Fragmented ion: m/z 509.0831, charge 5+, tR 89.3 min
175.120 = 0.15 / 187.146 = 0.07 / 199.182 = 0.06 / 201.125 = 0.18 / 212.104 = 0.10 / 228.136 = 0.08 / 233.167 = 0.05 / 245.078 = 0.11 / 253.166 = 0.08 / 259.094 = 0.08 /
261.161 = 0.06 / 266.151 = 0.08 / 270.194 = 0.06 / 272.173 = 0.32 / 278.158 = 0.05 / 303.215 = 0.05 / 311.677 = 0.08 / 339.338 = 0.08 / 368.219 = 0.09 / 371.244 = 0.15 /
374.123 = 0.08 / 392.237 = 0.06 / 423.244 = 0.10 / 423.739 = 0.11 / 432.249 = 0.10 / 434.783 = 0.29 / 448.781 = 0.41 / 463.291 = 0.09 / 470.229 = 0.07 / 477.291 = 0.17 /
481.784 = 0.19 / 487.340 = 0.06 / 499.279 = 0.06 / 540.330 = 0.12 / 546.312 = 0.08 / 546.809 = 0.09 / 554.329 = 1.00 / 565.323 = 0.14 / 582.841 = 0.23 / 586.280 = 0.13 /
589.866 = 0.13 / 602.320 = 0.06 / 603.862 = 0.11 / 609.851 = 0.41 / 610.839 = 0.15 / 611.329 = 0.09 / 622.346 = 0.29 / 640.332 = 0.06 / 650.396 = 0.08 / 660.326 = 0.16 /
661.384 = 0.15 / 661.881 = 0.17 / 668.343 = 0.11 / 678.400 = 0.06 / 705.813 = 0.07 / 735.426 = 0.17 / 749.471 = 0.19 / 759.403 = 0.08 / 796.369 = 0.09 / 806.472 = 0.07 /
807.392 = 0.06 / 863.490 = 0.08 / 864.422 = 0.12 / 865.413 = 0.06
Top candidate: LRPRPYLPNVDEEVQIGH(+57.02)VPR
Certainty: 0.90
Modified residues: carbamidomethylation on H18; Chemical formula: C113H181N35O32; Explained intensity: 55%; Bonds covered: 15 of 20; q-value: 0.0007; Measured neutral mass: 2540.379 Da; Order not shown by the fragments: L1-R2, P3-Y6, P8-N9
Labelled peaks:
* 175.120 = y1
* 212.104 = int PN
* 228.136 = int VQ
* 245.078 = int DE
* 253.166 = b2-17
* 259.094 = int EE
* 270.194 = b2
* 272.173 = y2
* 311.677 = y5^2
* 368.219 = y6^2
* 371.244 = y3
* 374.123 = int DEE
* 392.237 = b6^2
* 423.739 = y7-17^2
* 432.249 = y7^2
* 448.781 = b7^2
* 481.784 = y8^2
* 546.312 = y9^2
* 546.809 = y9^2 M+1
* 554.329 = b9^2
* 565.323 = y4
* 602.320 = y10-17^2
* 603.862 = b10^2
* 622.346 = y5
* 661.384 = b11^2
* 661.881 = b11^2 M+1
* 668.343 = y11^2
* 735.426 = y6
* 863.490 = y7

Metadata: Species sampled: Mus musculus. Study of the proteome of extracellular vesicles released by wild-type mouse AML12 hepatocytes, examining fibronectin (FN1) as an EV constituent. EVs were purified from serum-free conditioned medium by differential ultracentrifugation and analysed by shotgun proteomics; no comparison groups are present in the deposited runs. Sample details: strain: AML12; material: extracellular vesicles from hepatocyte conditioned medium; genotype: wild type; medium: serum-free medium; time: 48 h conditioning; extract: ultracentrifugation EV pellet. The proteins had been digested by trypsin. Mass spectrometer: Q Exactive.